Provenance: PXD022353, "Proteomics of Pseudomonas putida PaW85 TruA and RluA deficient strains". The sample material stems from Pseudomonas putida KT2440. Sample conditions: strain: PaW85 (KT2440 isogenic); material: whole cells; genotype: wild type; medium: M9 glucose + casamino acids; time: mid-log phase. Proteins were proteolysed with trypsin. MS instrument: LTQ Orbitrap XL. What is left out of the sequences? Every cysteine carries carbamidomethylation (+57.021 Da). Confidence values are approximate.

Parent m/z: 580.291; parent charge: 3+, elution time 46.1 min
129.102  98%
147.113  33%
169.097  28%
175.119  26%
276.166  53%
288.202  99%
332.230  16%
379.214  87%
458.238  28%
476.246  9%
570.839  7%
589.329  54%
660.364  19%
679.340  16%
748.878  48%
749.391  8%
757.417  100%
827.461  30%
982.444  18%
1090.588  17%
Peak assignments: 175.12 is y1; 276.17 is y2; 476.25 is y4; 589.33 is y5; 660.36 is y6; 757.42 is y7; 379.21 is y7++; 1090.59 is y10; 748.88 is y14++; 982.44 is b10; 458.24 is y4-H2O; 169.10 is internal PA
Best candidate: GGQGPDHPVHPAIAETR
Chance of being right: 99%
Formula: C74H115N25O24
Calculated monoisotopic mass: 1737.8547 Da
Bonds covered: 8 of 16
Source protein: Ribosomal RNA large subunit methyltransferase I (rlmI, Q88CQ3)
Position in protein: 369-385
Organism: Pseudomonas putida
Observed mass: 1737.851 Da